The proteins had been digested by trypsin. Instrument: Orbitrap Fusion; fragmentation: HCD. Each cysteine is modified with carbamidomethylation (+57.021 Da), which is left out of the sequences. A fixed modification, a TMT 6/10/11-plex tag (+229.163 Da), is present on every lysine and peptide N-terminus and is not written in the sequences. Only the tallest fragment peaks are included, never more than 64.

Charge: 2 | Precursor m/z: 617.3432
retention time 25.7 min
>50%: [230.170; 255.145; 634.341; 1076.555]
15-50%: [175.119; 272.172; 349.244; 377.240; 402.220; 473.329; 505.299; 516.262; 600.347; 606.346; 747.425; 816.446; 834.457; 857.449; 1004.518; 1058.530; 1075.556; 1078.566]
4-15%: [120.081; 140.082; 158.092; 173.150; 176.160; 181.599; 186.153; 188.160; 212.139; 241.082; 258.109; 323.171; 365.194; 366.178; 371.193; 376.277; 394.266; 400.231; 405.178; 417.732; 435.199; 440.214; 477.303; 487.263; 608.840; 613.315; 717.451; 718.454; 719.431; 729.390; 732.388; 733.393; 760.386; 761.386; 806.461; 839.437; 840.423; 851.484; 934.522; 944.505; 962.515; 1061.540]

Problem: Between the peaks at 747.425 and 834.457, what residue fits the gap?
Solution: Observed difference: 87.032. Matching residue: serine (S). Residue mass: 87.032.

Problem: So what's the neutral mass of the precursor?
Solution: Result 1232.672 Da; calc: (m/z − 1.00728) × 2.

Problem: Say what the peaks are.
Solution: 175.119 (y1 +R) | 272.172 (y2 +P) | 400.231 (y3 +Q) | 487.263 (y4 +S) | 600.347 (y5 +L) | 729.390 (y6 +E) | 857.449 (y7 +Q) | 377.240 (b1 +F) | 505.299 (b2 +Q) | 634.341 (b3 +E) | 747.425 (b4 +L) | 834.457 (b5 +S) | 962.515 (b6 +Q) | 158.092 (y1-NH3) | 255.145 (y2-NH3) | 839.437 (y7-H2O) | 840.423 (y7-NH3) | 816.446 (b5-H2O) | 944.505 (b6-H2O) | 349.244 (a1) | 477.303 (a2) | 606.346 (a3) | 719.431 (a4) | 806.461 (a5) | 934.522 (a6) | 258.109 (int QE) | 371.193 (int QEL) | 120.081 (imm(F)) | 230.170 (whole tag)

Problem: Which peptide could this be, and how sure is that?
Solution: FQELSQPR - 0.99
Another precursor seems to contribute: GDNPFPK/2 at m/z 616.86, with 376.277 (y1) | 402.220 (b2) | 473.329 (y2) | 516.262 (b3) | 613.315 (b4) | 717.451 (y4) | 760.386 (b5)